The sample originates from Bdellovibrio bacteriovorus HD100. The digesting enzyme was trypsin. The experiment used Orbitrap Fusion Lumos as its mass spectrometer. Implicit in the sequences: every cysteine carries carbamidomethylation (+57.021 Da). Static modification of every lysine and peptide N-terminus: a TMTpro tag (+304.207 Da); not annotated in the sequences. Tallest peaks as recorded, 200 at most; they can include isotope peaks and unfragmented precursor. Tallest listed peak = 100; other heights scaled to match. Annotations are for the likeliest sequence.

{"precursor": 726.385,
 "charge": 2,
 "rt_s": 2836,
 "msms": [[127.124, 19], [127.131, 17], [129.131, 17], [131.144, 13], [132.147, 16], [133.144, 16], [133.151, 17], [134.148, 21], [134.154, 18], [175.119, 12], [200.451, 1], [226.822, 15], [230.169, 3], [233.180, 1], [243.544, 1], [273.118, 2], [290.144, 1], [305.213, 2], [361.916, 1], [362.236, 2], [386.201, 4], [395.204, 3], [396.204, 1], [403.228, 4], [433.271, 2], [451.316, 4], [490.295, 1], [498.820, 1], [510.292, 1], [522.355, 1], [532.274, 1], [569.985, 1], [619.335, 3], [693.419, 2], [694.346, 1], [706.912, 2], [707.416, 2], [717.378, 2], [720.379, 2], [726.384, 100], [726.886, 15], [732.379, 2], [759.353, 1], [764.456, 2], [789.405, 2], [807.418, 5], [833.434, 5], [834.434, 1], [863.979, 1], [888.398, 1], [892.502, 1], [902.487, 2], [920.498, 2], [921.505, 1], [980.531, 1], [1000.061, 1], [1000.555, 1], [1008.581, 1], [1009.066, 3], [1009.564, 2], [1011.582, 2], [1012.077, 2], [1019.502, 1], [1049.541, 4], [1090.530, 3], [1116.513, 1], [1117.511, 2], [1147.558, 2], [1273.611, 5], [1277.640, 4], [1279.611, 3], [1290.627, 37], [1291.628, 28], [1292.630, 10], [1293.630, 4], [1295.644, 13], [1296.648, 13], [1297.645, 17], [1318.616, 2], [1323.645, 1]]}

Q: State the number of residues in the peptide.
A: The peptide has 11 residues.

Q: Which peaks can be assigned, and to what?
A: 127.124 reporter, 127.131 reporter, 129.131 reporter, 131.144 reporter, 132.147 reporter, 133.144 reporter, 133.151 reporter, 134.148 reporter, 134.154 reporter, 175.119 y1+, 273.118 y2-NH3+, 290.144 y2+, 305.213 cleaved tag, 362.236 b1+, 386.201 y3-NH3+, 403.228 y3+, 433.271 b2+, 490.295 b3+, 532.274 y4+, 619.335 b4+, 717.378 precursor-H2O++, 720.379 b5+, 726.384 precursor++, 726.886 precursor++ 13C, 732.379 y6+, 789.405 b6-H2O+, 807.418 b6+, 833.434 y7+, 834.434 y7+ 13C, 892.502 a7+, 902.487 b7-H2O+, 920.498 b7+, 921.505 b7+ 13C, 1019.502 y9+, 1049.541 b8+, 1090.530 y10+, 1277.640 b10+

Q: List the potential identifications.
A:
#1 GAGETSIELDR, 0.99

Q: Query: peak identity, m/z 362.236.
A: Ion: b1+. m/z: 362.236. Corresponds to the first residue (G), charge 1+.

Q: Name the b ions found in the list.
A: b1, b2, b3, b4, b5, b6, b7, b8 and b10.

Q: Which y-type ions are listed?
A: y1, y2, y3, y4, y6, y7, y9 and y10.